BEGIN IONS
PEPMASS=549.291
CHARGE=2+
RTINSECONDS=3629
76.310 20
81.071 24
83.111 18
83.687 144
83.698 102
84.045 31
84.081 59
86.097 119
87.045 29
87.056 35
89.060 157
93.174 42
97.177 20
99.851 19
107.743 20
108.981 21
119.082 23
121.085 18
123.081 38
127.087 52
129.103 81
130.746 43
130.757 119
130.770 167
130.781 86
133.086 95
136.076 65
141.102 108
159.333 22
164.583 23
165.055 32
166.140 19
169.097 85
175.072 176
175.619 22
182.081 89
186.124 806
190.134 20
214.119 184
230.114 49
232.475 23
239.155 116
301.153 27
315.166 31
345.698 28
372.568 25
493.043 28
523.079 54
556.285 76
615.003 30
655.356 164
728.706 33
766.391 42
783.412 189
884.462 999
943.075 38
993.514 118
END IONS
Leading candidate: NVTQVRAFY 99%
Modifications: none | Chemical formula: C50H76N14O14 | Explained intensity: 52% | Cleavages seen: 5 of 8 | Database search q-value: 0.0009 | Protein match: Catalase (CAT, P04040) | Position in protein: 439-447 | Neutral mass: 1096.567 Da | Order not shown by the fragments: N1-V2, R6-F8
Explained peaks: 84.05 immonium Q-NH3, 87.06 a1, 136.08 immonium Y, 182.08 y1, 186.12 a2, 214.12 b2, 230.11 int(TQ), 315.17 b3, 556.29 y4, 655.36 y5, 766.39 y6-NH3, 783.41 y6, 884.46 y7

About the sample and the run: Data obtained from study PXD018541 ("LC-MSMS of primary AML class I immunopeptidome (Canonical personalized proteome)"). The specimen is from Homo sapiens. Recorded for this sample: material: leukemic blasts; clinical group: acute myeloid leukemia; extract: MHC class I peptides. Protease treatment was omitted before the peptides were measured. Acquisition was done on Q Exactive HF.